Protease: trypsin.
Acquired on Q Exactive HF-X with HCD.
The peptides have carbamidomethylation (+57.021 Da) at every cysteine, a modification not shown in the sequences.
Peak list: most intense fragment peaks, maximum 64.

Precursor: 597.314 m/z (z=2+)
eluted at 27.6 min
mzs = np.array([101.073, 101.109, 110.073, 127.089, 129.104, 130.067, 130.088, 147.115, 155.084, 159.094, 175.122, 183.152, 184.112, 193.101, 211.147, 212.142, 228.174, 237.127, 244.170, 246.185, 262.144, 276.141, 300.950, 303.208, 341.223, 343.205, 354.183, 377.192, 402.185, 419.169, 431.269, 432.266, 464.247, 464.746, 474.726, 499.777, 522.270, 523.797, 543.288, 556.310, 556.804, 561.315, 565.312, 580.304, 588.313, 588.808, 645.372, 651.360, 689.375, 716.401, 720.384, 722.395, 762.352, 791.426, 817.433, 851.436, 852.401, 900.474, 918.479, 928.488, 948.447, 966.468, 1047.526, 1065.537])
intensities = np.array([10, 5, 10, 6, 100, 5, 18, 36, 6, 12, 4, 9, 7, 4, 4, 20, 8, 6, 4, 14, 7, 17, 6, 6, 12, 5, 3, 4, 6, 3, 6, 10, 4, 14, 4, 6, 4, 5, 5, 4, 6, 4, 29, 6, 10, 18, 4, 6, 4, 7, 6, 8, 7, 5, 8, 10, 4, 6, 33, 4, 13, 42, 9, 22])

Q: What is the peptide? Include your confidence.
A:
1. M[Oxidation]KTQQEWVK: 99%

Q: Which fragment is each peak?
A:
y1+	147.12
y2+	246.19
y3+	432.27
y4+	561.32
y5+	689.38
y6+	817.43
y7+	918.48
y8++	523.80
b2+	276.14
b3+	377.19
b6+	762.35
b7++	474.73
y1-H2O+	129.10
y1-NH3+	130.09
y2-H2O+	228.17
y7-H2O+	900.47
b2-CH4SO+	212.14
parent-CH4SO++	565.31
imm(Q)	101.07
imm(K)	101.11
imm(W)	159.09